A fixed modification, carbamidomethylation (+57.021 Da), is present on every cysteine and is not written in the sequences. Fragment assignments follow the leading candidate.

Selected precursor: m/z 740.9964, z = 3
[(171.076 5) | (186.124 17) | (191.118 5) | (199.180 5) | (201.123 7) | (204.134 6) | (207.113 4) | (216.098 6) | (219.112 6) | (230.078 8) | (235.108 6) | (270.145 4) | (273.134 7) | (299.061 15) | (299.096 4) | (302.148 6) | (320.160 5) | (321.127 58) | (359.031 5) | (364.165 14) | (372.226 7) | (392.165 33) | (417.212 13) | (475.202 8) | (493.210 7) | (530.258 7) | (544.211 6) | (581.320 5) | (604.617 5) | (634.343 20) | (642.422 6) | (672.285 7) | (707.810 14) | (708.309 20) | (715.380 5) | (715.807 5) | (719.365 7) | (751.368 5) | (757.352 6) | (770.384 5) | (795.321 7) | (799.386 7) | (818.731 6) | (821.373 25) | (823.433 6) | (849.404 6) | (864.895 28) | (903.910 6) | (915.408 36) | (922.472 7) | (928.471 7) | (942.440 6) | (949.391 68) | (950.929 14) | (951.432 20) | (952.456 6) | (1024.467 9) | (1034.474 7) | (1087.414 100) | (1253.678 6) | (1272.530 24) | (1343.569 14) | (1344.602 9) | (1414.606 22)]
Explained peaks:
mz,ion
204.134,y2+
364.165,y3+
1087.414,y9+
544.211,y9++
1272.530,y11+
1343.569,y12+
672.285,y12++
1414.606,y13+
707.810,y13++
757.352,y14++
915.408,y18++
950.929,y19++
1024.467,y20++
321.127,b2+
392.165,b3+
493.210,b4+
708.309,b7+
821.373,b16++
864.895,b17++
186.124,y2-H2O+
475.202,b4-H2O+
191.118,int. FA-CO
216.098,int. SGA
219.112,int. FA
302.148,int. FAT-H2O
320.160,int. FAT
951.432,y19++ isotope
Candidate peptides:
#1 (ac)-MFATSGAVAAGKPYSCSECGK [firm, 99%]
Mods: acetylation on the N-terminus; Elemental formula: C93H145N25O32S3; Theoretical neutral mass: 2219.9650 Da; Error: +1.1 ppm; Precursor neutral mass: 2219.967 Da; Order not shown by the fragments: S5-A7, G11-K12, P13-C16, G20-K21

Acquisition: Biological source: Homo sapiens. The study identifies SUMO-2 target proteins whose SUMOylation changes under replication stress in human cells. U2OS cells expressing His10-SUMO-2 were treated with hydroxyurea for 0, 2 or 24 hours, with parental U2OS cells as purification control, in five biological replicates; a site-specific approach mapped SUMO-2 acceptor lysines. The sample: strain: U2OS; treatment: hydroxyurea; time: 24 h; extract: His10-SUMO-2 conjugate purification (denaturing). The sample was digested using trypsin. Fragmentation type: HCD.